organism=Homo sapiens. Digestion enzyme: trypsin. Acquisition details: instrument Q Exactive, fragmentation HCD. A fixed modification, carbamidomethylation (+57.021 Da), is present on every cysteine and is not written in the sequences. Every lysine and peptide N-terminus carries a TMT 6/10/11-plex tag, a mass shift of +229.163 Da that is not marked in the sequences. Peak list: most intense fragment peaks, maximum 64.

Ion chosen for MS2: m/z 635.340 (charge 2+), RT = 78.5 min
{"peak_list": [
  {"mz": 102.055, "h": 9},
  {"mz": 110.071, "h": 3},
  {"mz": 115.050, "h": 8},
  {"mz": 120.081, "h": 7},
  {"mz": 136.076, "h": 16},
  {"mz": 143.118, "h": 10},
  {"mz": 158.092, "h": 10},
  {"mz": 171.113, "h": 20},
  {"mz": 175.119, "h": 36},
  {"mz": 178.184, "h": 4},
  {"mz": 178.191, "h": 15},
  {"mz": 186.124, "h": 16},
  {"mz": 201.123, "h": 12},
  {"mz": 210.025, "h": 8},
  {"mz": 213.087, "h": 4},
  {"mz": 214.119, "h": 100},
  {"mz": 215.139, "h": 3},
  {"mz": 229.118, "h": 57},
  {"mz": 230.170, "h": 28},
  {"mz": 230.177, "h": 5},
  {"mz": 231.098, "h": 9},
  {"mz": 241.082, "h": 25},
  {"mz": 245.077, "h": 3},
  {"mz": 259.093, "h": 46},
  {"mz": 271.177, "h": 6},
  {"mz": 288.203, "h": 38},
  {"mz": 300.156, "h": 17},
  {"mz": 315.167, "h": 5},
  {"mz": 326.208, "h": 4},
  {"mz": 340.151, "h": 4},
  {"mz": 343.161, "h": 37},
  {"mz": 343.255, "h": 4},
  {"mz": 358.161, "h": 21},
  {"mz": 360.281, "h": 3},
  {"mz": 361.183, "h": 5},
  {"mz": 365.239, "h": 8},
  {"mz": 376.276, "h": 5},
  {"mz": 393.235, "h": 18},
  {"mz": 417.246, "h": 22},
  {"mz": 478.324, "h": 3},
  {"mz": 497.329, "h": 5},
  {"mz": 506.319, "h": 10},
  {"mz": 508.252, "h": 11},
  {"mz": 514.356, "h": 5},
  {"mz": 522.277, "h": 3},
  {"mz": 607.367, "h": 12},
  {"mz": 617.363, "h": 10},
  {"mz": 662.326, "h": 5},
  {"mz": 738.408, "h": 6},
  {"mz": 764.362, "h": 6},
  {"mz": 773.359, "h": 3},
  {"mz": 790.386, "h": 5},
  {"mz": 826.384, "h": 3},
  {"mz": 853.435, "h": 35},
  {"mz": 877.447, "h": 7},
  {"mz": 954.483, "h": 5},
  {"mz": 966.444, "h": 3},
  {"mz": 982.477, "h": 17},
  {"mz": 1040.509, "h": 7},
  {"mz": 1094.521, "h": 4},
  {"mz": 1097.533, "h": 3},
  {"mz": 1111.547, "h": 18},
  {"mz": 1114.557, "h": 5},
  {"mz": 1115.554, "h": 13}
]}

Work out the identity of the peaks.
175.119: y1
288.203: y2
417.246: y3
764.362: y6
877.447: y7
393.235: b1
506.319: b2
607.367: b3
738.408: b4
853.435: b5
982.477: b6
158.092: y1-NH3
271.177: y2-NH3
365.239: a1
478.324: a2
954.483: a6
340.151: internal-DEL-H2O
358.161: internal-DEL
102.055: imm(E)
136.076: imm(Y)
230.170: intact tag

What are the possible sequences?
YITMDELR (firm, 99%)

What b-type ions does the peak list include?
b1, b2, b3, b4, b5 and b6.

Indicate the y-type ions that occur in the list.
y1, y2, y3, y6 and y7.

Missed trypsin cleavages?
No missed cleavages.